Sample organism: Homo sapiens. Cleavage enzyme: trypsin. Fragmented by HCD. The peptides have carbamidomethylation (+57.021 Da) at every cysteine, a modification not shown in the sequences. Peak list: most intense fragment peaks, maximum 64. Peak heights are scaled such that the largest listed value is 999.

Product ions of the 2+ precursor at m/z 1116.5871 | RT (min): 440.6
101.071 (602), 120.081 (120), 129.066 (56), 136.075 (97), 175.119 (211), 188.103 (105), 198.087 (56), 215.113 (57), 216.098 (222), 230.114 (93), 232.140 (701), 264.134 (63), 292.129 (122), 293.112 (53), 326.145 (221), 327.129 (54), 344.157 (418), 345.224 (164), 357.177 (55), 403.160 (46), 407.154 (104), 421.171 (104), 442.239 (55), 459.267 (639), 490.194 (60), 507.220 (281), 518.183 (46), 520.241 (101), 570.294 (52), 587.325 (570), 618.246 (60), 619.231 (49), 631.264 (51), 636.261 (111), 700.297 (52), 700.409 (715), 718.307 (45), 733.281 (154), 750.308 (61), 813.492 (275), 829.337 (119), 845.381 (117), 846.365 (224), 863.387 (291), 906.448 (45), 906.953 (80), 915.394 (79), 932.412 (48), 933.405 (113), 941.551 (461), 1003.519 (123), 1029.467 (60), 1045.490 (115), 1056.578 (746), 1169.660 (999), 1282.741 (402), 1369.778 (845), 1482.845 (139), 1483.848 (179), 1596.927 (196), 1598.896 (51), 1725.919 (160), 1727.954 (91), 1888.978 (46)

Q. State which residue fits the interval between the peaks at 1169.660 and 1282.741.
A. The observed gap, 113.081, agrees with the residue mass of leucine or isoleucine (L/I), 113.084.

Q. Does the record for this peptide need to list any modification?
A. The answer is no.

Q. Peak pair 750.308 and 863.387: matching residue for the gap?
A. Peak-to-peak difference 113.079; matches leucine or isoleucine (L/I), residue mass 113.084.

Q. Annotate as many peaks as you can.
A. 175.119 is y1 | 232.140 is y2 | 345.224 is y3 | 459.267 is y4 | 587.325 is y5 | 700.409 is y6 | 813.492 is y7 | 941.551 is y8 | 1056.578 is y9 | 1169.660 is y10 | 1282.741 is y11 | 1369.778 is y12 | 216.098 is b2 | 344.157 is b3 | 507.220 is b4 | 636.261 is b5 | 750.308 is b6 | 863.387 is b7 | 215.113 is y2-NH3 | 442.239 is y4-NH3 | 570.294 is y5-NH3 | 198.087 is b2-H2O | 326.145 is b3-H2O | 327.129 is b3-NH3 | 490.194 is b4-NH3 | 618.246 is b5-H2O | 619.231 is b5-NH3 | 733.281 is b6-NH3 | 845.381 is b7-H2O | 846.365 is b7-NH3 | 932.412 is b8-H2O | 1045.490 is b9-H2O | 188.103 is a2 | 230.114 is internal TQ | 264.134 is internal QY-CO | 292.129 is internal QY | 293.112 is internal YE | 357.177 is internal ENL | 403.160 is internal QYE-H2O | 407.154 is internal YEN | 421.171 is internal QYE | 520.241 is internal YENL | 101.071 is imm. Q | 136.075 is imm. Y

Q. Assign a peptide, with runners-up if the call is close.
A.
1) NTQYENLSILDQILQNIGR (firm, 99%)